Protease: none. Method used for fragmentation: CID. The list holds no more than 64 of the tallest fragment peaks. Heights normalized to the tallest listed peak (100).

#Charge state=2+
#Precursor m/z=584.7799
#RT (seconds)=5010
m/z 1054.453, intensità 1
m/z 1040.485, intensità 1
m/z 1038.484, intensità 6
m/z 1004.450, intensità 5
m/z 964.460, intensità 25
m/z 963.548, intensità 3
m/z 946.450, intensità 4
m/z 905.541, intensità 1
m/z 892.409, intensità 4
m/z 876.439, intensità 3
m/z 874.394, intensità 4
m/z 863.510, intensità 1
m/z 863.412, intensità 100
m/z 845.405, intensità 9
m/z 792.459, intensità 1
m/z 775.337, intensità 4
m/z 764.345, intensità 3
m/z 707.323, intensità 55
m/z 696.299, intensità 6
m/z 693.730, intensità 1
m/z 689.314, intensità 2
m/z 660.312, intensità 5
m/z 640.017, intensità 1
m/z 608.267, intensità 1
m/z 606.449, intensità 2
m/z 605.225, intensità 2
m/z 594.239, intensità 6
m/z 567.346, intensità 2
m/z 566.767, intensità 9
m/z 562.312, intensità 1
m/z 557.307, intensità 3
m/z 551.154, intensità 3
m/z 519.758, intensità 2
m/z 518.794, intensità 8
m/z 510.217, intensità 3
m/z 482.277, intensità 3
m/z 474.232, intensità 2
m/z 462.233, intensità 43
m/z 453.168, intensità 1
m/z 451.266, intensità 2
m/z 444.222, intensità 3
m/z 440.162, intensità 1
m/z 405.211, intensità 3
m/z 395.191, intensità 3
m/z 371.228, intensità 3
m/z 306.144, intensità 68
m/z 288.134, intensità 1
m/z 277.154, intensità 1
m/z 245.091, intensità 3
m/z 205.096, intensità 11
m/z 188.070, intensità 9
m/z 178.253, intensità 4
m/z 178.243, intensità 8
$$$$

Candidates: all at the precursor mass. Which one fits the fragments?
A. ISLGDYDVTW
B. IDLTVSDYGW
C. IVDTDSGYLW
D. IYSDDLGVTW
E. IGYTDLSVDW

Answer: D
How many b and y ions does each candidate match? 7 for A, 2 for B, 2 for C, 11 for D and 2 for E.

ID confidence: very strong
Peak identities: 205.10 (y1), 277.15 (b2), 288.13 (y2-H2O), 306.14 (y2), 371.23 (LGVT internal), 405.21 (y3), 444.22 (y4-H2O), 462.23 (y4), 557.31 (y5-H2O), 594.24 (b5), 689.31 (b6-H2O), 707.32 (b6), 764.35 (b7), 845.41 (b8-H2O), 863.41 (b8), 874.39 (y8-H2O), 892.41 (y8), 946.45 (b9-H2O), 964.46 (b9)
Probable second peptide in the scan: NYPVWDTQF [z=2] - 395.19 (y3), 474.23 (b4), 510.22 (y4), 660.31 (b5), 696.30 (y5), 775.34 (b6), 1004.45 (b8)